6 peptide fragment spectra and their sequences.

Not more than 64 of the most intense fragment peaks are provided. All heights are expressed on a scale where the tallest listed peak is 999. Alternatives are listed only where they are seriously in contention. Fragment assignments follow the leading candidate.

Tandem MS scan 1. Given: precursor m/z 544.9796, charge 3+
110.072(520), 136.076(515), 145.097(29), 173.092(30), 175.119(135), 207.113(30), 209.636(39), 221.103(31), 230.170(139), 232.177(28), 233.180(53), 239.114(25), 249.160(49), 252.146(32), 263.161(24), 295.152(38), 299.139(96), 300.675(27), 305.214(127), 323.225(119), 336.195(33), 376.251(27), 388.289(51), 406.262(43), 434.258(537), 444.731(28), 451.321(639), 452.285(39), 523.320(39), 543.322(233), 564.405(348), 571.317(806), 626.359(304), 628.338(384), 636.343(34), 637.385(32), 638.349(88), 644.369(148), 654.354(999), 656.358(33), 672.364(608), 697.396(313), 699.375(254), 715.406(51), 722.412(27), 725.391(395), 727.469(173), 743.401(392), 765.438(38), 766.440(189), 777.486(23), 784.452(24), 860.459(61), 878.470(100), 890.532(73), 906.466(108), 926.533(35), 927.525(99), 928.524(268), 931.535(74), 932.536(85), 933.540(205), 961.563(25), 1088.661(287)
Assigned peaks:
m/z 110.072: imm H
m/z 136.076: imm Y
m/z 145.097: internal-TA-CO
m/z 173.092: internal-TA
m/z 221.103: internal-HT-H2O
m/z 239.114: internal-HT
m/z 305.214: tag ion
m/z 406.262: a1
m/z 434.258: b1
m/z 444.731: b5-H2O++
m/z 451.321: y1
m/z 543.322: a2
m/z 564.405: y2
m/z 571.317: b2
m/z 644.369: a3
m/z 654.354: b3-H2O
m/z 672.364: b3
m/z 715.406: a4
m/z 725.391: b4-H2O
m/z 727.469: y3
m/z 743.401: b4
m/z 878.470: a5
m/z 890.532: y4
m/z 906.466: b5
m/z 961.563: y5
Putative peptide: (tmtpro)-EHTAYYIK(tmtpro) (very high, 99%)

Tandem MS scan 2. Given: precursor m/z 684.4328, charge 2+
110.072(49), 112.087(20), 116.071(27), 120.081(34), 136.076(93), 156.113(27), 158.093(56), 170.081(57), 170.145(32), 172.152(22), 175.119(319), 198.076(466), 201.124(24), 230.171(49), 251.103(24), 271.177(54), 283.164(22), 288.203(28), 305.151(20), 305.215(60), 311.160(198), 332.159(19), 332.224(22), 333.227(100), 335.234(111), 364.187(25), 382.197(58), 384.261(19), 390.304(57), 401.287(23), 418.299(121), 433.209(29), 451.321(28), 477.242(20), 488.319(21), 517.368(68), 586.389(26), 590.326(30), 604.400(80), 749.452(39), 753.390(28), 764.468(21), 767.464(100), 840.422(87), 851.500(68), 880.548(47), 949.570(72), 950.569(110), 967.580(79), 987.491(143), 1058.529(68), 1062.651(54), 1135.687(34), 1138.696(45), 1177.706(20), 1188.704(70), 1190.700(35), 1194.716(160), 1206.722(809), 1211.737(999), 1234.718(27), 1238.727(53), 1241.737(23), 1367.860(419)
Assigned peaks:
m/z 112.087: imm R-NH3
m/z 136.076: imm Y
m/z 158.093: y1-NH3
m/z 175.119: y1
m/z 271.177: y2-NH3
m/z 288.203: y2
m/z 305.215: tag ion
m/z 364.187: internal-SYL
m/z 384.261: y3-NH3
m/z 390.304: a1
m/z 401.287: y3
m/z 418.299: b1
m/z 488.319: y4
m/z 517.368: b2
m/z 586.389: b3-H2O
m/z 604.400: b3
m/z 749.452: b4-H2O
m/z 764.468: y6
m/z 767.464: b4
m/z 851.500: y7
m/z 880.548: b5
m/z 949.570: b6-H2O
m/z 950.569: y8
m/z 967.580: b6
m/z 1062.651: b7-H2O
m/z 1367.860: p
Putative peptide: (tmtpro)-LVSYLSLLR (very high, 99%)

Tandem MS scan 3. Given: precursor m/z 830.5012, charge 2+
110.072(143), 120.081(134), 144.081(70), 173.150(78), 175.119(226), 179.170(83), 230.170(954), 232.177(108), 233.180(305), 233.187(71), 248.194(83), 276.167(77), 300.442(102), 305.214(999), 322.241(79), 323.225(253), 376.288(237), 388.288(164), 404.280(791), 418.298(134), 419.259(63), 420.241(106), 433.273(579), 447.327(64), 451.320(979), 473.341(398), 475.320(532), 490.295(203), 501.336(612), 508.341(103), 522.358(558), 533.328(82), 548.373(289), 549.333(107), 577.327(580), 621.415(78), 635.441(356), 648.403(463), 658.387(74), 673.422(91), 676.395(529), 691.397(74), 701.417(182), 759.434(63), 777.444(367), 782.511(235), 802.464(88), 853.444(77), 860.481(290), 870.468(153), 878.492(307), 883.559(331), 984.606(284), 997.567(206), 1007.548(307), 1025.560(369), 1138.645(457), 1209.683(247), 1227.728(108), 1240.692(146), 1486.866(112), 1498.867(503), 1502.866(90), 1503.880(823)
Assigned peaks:
m/z 120.081: imm F
m/z 305.214: tag ion
m/z 433.273: b1
m/z 451.320: y1
m/z 490.295: b2
m/z 522.358: y2
m/z 549.333: a3
m/z 577.327: b3
m/z 635.441: y3
m/z 648.403: a4
m/z 658.387: b4-H2O
m/z 676.395: b4
m/z 759.434: b5-H2O
m/z 777.444: b5
m/z 782.511: y4
m/z 860.481: b6-H2O
m/z 878.492: b6
m/z 883.559: y5
m/z 984.606: y6
m/z 997.567: a7
m/z 1007.548: b7-H2O
m/z 1025.560: b7
m/z 1138.645: b8
m/z 1209.683: b9
m/z 1227.728: y9
Putative peptide: (tmtpro)-QGSVTTFLAK(tmtpro) (very high, 99%)

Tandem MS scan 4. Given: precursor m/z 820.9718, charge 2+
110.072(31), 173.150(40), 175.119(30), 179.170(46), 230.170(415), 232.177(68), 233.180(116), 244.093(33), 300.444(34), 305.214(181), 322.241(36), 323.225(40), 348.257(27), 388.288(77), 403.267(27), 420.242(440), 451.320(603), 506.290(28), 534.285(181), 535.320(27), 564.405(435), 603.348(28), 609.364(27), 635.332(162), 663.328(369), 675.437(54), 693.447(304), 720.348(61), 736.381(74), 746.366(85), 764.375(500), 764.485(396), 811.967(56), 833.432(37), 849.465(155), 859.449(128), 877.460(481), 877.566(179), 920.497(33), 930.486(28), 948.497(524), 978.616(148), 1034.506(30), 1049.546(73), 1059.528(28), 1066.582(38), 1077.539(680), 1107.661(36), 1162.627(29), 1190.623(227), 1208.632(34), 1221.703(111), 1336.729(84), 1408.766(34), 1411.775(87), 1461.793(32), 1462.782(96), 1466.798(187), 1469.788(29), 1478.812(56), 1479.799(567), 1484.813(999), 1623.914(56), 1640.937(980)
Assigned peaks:
m/z 244.093: internal-NE
m/z 305.214: tag ion
m/z 420.242: b1
m/z 451.320: y1
m/z 506.290: a2
m/z 534.285: b2
m/z 564.405: y2
m/z 635.332: a3
m/z 663.328: b3
m/z 675.437: y3-H2O
m/z 693.447: y3
m/z 736.381: a4
m/z 746.366: b4-H2O
m/z 764.375: b4
m/z 764.485: y4
m/z 811.967: p-H2O++
m/z 849.465: a5
m/z 859.449: b5-H2O
m/z 877.460: b5
m/z 877.566: y5
m/z 920.497: a6
m/z 930.486: b6-H2O
m/z 948.497: b6
m/z 978.616: y6
m/z 1049.546: a7
m/z 1059.528: b7-H2O
m/z 1077.539: b7
m/z 1107.661: y7
m/z 1162.627: a8
m/z 1190.623: b8
m/z 1221.703: y8
m/z 1640.937: p
Putative peptide: (tmtpro)-DNETLAELK(tmtpro) (very high, 99%)

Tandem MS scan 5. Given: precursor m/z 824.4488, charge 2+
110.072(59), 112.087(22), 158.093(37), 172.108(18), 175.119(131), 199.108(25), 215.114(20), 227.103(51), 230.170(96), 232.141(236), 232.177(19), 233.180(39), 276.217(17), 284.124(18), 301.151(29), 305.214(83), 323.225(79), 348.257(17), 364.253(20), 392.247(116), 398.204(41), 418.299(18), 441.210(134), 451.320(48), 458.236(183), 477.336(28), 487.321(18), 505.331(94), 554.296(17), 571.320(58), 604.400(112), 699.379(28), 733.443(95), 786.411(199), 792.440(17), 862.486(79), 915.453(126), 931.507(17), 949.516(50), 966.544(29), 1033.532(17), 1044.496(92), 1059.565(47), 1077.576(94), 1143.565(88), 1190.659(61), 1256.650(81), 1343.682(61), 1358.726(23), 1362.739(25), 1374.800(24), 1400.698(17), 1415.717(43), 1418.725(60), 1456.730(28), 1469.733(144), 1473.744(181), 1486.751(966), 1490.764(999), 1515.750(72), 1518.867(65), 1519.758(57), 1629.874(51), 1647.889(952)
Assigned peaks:
m/z 112.087: imm R-NH3
m/z 158.093: y1-NH3
m/z 175.119: y1
m/z 215.114: y2-NH3
m/z 232.141: y2
m/z 284.124: internal-PEG
m/z 305.214: tag ion
m/z 364.253: a1
m/z 392.247: b1
m/z 441.210: y4-NH3
m/z 458.236: y4
m/z 477.336: a2
m/z 487.321: b2-H2O
m/z 505.331: b2
m/z 554.296: y5-NH3
m/z 571.320: y5
m/z 604.400: b3
m/z 699.379: y6
m/z 733.443: b4
m/z 786.411: y7
m/z 862.486: b5
m/z 915.453: y8
m/z 931.507: b6-H2O
m/z 949.516: b6
m/z 1044.496: y9
m/z 1059.565: b7-H2O
m/z 1077.576: b7
m/z 1143.565: y10
m/z 1190.659: b8
m/z 1256.650: y11
m/z 1647.889: p
Putative peptide: (tmtpro)-SLVEESQLPEGR (very high, 99%)

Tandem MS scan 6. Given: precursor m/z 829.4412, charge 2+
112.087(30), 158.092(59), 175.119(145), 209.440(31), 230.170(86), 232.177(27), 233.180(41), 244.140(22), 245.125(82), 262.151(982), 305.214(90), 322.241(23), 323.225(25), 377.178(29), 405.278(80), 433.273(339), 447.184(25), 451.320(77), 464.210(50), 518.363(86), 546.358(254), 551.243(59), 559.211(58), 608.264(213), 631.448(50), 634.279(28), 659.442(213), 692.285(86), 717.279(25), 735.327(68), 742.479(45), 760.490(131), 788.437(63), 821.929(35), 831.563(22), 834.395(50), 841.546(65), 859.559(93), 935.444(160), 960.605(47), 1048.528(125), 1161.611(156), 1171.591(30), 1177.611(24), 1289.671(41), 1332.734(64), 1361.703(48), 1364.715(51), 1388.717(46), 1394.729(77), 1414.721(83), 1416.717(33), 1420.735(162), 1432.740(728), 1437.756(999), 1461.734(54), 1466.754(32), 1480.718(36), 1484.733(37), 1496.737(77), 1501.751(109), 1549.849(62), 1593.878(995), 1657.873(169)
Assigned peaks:
m/z 112.087: imm R-NH3
m/z 158.092: y1-NH3
m/z 175.119: y1
m/z 244.140: y2-H2O
m/z 245.125: y2-NH3
m/z 262.151: y2
m/z 305.214: tag ion
m/z 377.178: y3
m/z 405.278: a1
m/z 433.273: b1
m/z 447.184: y4-NH3
m/z 464.210: y4
m/z 518.363: a2
m/z 546.358: b2
m/z 551.243: y5
m/z 631.448: a3
m/z 634.279: y6-CH4SO
m/z 659.442: b3
m/z 735.327: y7-CH4SO
m/z 742.479: b4-H2O
m/z 760.490: b4
m/z 831.563: a5
m/z 834.395: y8-CH4SO
m/z 841.546: b5-H2O
m/z 859.559: b5
m/z 935.444: y9-CH4SO
m/z 960.605: b6
m/z 1048.528: y10-CH4SO
m/z 1161.611: y11-CH4SO
m/z 1332.734: b10-CH4SO
m/z 1657.873: p
Putative peptide: (tmtpro)-QLITVTM(ox)SSDSR (very high, 99%)

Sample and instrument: Sample: Homo sapiens. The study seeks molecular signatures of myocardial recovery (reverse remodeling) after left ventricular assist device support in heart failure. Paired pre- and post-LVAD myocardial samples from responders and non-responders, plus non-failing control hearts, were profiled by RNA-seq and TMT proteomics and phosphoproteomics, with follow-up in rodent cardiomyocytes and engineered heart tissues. Digestion enzyme: trypsin. What were the spectra measured on? Q Exactive HF-X. Fragment peaks have been charge-reduced to 1+ wherever their charge could be determined.